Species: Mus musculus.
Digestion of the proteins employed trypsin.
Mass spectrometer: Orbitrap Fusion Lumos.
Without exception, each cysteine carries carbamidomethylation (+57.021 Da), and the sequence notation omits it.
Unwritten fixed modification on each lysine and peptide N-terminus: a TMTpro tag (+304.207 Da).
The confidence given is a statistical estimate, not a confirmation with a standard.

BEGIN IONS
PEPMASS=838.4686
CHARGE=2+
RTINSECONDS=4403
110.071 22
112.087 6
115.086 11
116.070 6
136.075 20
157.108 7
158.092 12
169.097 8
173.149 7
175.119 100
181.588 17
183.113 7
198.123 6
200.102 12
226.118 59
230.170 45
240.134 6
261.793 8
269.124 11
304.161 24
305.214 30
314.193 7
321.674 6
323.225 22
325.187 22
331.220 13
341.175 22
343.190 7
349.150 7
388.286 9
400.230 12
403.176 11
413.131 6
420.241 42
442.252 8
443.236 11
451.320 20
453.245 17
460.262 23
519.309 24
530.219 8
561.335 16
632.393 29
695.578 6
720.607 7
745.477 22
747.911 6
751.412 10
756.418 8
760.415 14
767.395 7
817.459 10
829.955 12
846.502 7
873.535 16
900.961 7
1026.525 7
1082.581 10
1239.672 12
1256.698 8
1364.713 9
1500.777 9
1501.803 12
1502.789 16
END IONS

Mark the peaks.
175.119: y1 +R; 331.220: y2 +R; 460.262: y3 +E; 1256.698: y10; 420.241: b1 +D; 519.309: b2 +V; 632.393: b3 +L; 745.477: b4 +L; 873.535: b5 +Q; 751.412: b10++; 157.108: y1-H2O; 158.092: y1-NH3; 314.193: y2-NH3; 442.252: y3-H2O; 443.236: y3-NH3; 1026.525: y8-H2O; 1239.672: y10-NH3; 829.955: prec-NH3++; 530.219: internal-EDER; 112.087: R-NH3 immonium; 305.214: intact tag

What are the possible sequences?
DVLLQVEDERR
Probability correct: 99%
Lower-ranked matches: none found